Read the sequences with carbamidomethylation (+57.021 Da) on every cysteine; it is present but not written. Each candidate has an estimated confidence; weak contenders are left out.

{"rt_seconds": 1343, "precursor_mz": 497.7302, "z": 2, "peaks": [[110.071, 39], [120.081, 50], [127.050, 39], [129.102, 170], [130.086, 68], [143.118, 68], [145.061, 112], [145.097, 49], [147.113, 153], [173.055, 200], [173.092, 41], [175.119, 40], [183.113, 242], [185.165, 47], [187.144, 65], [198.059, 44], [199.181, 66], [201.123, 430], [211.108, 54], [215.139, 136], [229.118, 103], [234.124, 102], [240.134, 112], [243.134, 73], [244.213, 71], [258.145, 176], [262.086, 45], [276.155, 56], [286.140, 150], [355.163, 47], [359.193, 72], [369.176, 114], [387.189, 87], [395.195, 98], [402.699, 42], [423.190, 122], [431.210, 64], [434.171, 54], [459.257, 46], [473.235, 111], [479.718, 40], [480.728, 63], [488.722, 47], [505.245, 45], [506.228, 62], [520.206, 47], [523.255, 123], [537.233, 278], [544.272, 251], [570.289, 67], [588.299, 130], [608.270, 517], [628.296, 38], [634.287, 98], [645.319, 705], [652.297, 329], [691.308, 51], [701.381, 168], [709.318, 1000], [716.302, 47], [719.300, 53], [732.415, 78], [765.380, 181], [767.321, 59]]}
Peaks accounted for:
m/z 129.102: y1-H2O
m/z 130.086: y1-NH3
m/z 145.061: a2
m/z 145.097: internal-TA-CO
m/z 147.113: y1
m/z 173.055: b2
m/z 173.092: internal-TA
m/z 187.144: internal-LT-CO
m/z 215.139: internal-LT
m/z 258.145: a3
m/z 262.086: internal-NM(ox)
m/z 276.155: y2
m/z 286.140: b3
m/z 355.163: y6^2
m/z 359.193: a4
m/z 369.176: b4-H2O
m/z 387.189: b4
m/z 402.699: y7-H2O^2
m/z 423.190: y3
m/z 431.210: y8-H2O^2
m/z 434.171: internal-TANM(ox)
m/z 473.235: y4-CH4SO
m/z 488.722: precursor-H2O^2
m/z 520.206: y4-NH3
m/z 537.233: y4
m/z 544.272: y5-CH4SO
m/z 608.270: y5
m/z 645.319: y6-CH4SO
m/z 691.308: y6-H2O
m/z 709.318: y6
m/z 719.300: b7
Assignment: DGLTANM(ox)EK - 99%
Modifications: oxidation on M7; Chemical formula: C39H67N11O17S; Theoretical neutral mass: 993.4437 Da; Mass error: +2.1 ppm; Bond coverage: 7 of 8; Source protein: 90 kDa heat shock protein, putative (EHI_163480, C4M3S9)
Likely interfering peptide: EVIEQM(ox)TK, charge 2, m/z 497.25; its peaks: b2 229.118, y3 395.195, y4 523.255, y5 652.297, y6 765.380

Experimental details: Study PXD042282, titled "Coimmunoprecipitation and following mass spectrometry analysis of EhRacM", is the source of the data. Sample source (organism): Entamoeba histolytica HM-1:IMSS. Sample conditions: strain: HM-1:IMSS; material: trophozoites; genotype: empty vector (pEhEx-HA mock); treatment: DSP crosslinking; medium: BIS medium; extract: anti-HA co-immunoprecipitation eluate. The proteins had been digested by trypsin. Measured on Orbitrap Fusion Lumos.